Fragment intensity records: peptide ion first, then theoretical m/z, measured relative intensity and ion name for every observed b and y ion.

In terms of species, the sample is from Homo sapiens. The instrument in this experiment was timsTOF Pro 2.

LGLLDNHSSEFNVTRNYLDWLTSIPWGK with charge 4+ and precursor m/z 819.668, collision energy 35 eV
397.281 60.3 b4, 451.261 47.5 y8^2+, 487.266 46.3 y4, 544.300 36.7 y9^2+, 600.350 19.7 y5, 687.382 56.0 y6, 713.852 72.9 b13^2+, 788.430 100.0 y7
850.442 33.2 b8, 899.448 35.9 b16^2+, 901.514 39.4 y8, 925.483 53.7 y15^2+, 980.979 4.2 b17^2+, 1032.039 23.9 y17^2+, 1037.521 48.3 b18^2+, 1066.516 21.2 b10
1087.594 18.9 y9, 1095.035 39.8 b19^2+, 1188.074 55.2 b20^2+, 1244.616 34.4 b21^2+, 1295.140 28.2 b22^2+, 1327.628 3.9 b12, 1592.811 11.2 y13

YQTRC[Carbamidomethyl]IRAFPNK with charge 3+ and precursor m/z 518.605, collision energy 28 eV
261.156 13.5 y2, 292.129 12.3 b2, 358.208 16.2 y3, 393.177 11.0 b3, 423.253 17.6 y7^2+, 489.751 23.4 b7^2+, 503.269 14.1 y8^2+, 525.269 24.8 b8^2+
549.278 16.1 b4, 598.803 100.0 b9^2+, 631.843 12.4 y10^2+, 647.330 12.3 b10^2+, 695.872 5.3 y11^2+, 704.351 57.5 b11^2+, 709.309 10.0 b5, 822.393 8.9 b6
1005.530 9.2 y8

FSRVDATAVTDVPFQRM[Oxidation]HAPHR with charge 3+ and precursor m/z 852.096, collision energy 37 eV
777.389 16.7 b7, 804.397 29.2 y13^2+, 848.426 30.1 b8, 853.931 24.9 y14^2+, 889.449 100.0 y15^2+, 939.973 32.1 y16^2+, 975.492 16.7 y17^2+, 1038.010 23.3 b18^2+
1048.522 25.3 y8, 1073.529 21.5 b19^2+, 1082.539 37.3 y19^2+, 1163.569 23.5 b11

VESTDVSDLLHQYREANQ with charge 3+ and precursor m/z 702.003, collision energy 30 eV
229.118 11.2 b2, 261.119 4.2 y2, 316.150 1.7 b3, 417.198 5.6 b4, 461.199 4.2 y4, 523.244 4.2 y8^2+, 532.225 4.6 b5, 579.786 4.7 y9^2+
598.793 3.3 b11^2+, 617.300 7.0 y5, 631.293 3.9 b6, 636.328 3.9 y10^2+, 693.842 7.4 y11^2+, 737.358 18.8 y12^2+, 744.354 5.5 b13^2+, 780.363 2.7 y6
786.892 9.9 y13^2+, 822.405 6.5 b14^2+, 833.352 7.6 b8, 844.405 23.8 y14^2+, 886.926 2.9 b15^2+, 894.929 12.5 y15^2+, 908.422 3.1 y7, 922.445 4.7 b16^2+
938.445 100.0 y16^2+, 946.436 2.7 b9, 979.466 6.2 b17^2+, 1002.966 22.6 y17^2+, 1045.481 3.0 y8, 1059.520 2.5 b10, 1158.565 2.0 y9, 1196.579 1.6 b11
1271.649 2.0 y10, 1473.708 3.0 y12, 1572.776 1.0 y13

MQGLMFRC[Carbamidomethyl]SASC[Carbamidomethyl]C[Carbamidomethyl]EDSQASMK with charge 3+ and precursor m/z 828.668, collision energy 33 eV
260.106 64.4 b2, 278.153 88.4 y2, 591.764 77.5 b10^2+, 608.226 65.9 y10^2+, 651.313 52.7 y6, 708.321 48.8 b6, 730.776 100.0 y13^2+, 895.383 37.2 y8
1024.891 50.4 b17^2+, 1027.896 62.0 y17^2+, 1111.484 58.9 b9, 1112.949 58.2 y19^2+, 1169.446 35.7 b20^2+, 1182.522 57.4 b10, 1215.444 33.3 y10

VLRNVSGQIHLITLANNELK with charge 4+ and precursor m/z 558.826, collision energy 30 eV
344.685 51.3 y6^2+, 427.746 38.6 b8^2+, 483.304 61.0 b4, 484.288 37.3 b9^2+, 503.282 45.6 y4, 552.817 61.4 b10^2+, 582.372 55.7 b5, 609.359 32.9 b11^2+
617.325 100.0 y5, 633.364 75.4 y11^2+, 665.901 41.7 b12^2+, 688.362 18.4 y6, 689.906 18.9 y12^2+, 716.425 50.0 b13^2+, 782.446 95.2 y14^2+, 801.446 34.2 y7
808.486 41.7 b15^2+, 825.962 61.4 y15^2+, 854.484 26.3 b8, 875.497 29.8 y16^2+, 902.494 27.2 y8, 967.568 31.6 b9, 1015.578 19.3 y9, 1128.662 20.6 y10
1330.795 30.3 b12

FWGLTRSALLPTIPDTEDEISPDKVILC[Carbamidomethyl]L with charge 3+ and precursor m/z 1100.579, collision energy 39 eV
292.133 61.5 y2, 405.217 60.4 y3, 504.261 53.5 b4, 518.301 49.4 y4, 617.369 43.7 y5, 672.377 100.0 b12^2+, 728.919 79.3 b13^2+, 922.453 85.6 y16^2+
957.544 44.3 y8, 978.995 62.6 y17^2+, 1007.518 45.4 b18^2+, 1032.562 29.3 b9, 1044.576 38.5 y9, 1078.046 67.8 y19^2+, 1128.581 49.4 b20^2+, 1134.588 62.6 y20^2+
1145.647 12.6 b10, 1172.097 49.4 b21^2+, 1242.699 6.9 b11, 1391.719 49.4 b25^2+, 1448.261 35.6 b26^2+, 1456.831 40.8 b13, 1504.803 38.5 b27^2+

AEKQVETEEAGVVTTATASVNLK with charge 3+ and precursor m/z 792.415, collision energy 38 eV
374.240 53.0 y3, 458.225 33.9 b8^2+, 556.309 44.9 b5, 558.264 26.3 b10^2+, 560.340 77.1 y5, 586.775 100.0 b11^2+, 631.377 70.8 y6, 636.309 66.1 b12^2+
685.352 45.3 b6, 685.844 40.3 b13^2+, 732.425 41.5 y7, 736.367 78.0 b14^2+, 786.399 25.4 b7, 795.423 36.0 y16^2+, 803.462 44.1 y8, 822.410 45.3 b16^2+
904.510 61.9 y9, 915.442 33.9 b8, 1005.557 32.2 y10, 1044.484 26.3 b9, 1104.626 27.5 y11, 1115.521 33.1 b10, 1172.543 8.9 b11, 1203.694 25.0 y12
1271.611 33.1 b12, 1370.680 23.7 b13

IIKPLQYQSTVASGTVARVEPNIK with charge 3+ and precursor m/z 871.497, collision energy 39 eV
227.175 26.6 b2, 471.293 49.4 y4, 565.407 24.9 b5, 693.466 24.0 b6, 814.952 51.5 y16^2+, 926.542 24.5 y8, 960.513 43.5 y18^2+, 1024.542 57.4 y19^2+
1071.599 39.7 b20^2+, 1071.620 21.9 b9, 1129.611 100.0 y21^2+, 1193.658 27.4 y22^2+, 1341.749 12.7 y13

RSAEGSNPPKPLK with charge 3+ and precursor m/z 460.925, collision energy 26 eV
260.197 67.3 y2, 315.178 76.1 b3, 340.229 100.0 y6^2+, 357.250 56.0 y3, 440.766 67.9 y8^2+, 444.220 65.4 b4, 485.345 49.7 y4, 501.242 31.4 b5
561.289 47.2 b11^2+, 582.397 62.9 y5, 588.274 91.2 b6, 679.450 99.4 y6, 702.317 64.8 b7, 896.422 28.3 b9, 1024.517 46.5 b10

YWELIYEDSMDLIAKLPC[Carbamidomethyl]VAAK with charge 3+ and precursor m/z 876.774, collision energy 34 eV
350.150 28.4 b2, 443.763 28.2 y8^2+, 479.193 43.4 b3, 479.281 32.3 y9^2+, 592.277 100.0 b4, 645.339 24.8 y6, 705.361 24.8 b5, 715.399 15.5 y13^2+
758.423 17.1 y7, 758.915 18.6 y14^2+, 816.428 57.6 y15^2+, 868.424 22.0 b6, 880.950 13.7 y16^2+, 886.518 12.7 y8, 957.555 5.7 y9, 962.481 86.8 y17^2+
992.492 20.4 b16^2+, 997.467 27.1 b7, 1019.023 51.4 y18^2+, 1075.565 32.6 y19^2+, 1140.087 37.7 y20^2+, 1199.526 10.6 b9, 1233.126 13.7 y21^2+

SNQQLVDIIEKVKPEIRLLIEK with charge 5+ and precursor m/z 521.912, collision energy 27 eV
442.800 89.3 y7^2+, 458.199 68.6 b4, 571.283 57.9 b5, 619.895 88.6 y10^2+, 669.429 100.0 y11^2+, 797.998 97.1 y13^2+, 854.540 48.6 y14^2+, 911.082 77.1 y15^2+
1011.547 15.7 b9, 1052.610 52.1 b18^2+

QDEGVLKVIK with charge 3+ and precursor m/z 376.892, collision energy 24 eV
260.197 72.1 y2, 359.265 42.8 y3, 378.771 56.2 y7^2+, 430.157 62.0 b4, 443.292 66.4 y8^2+, 487.360 48.1 y4, 600.444 100.0 y5, 699.513 24.0 y6
756.534 46.6 y7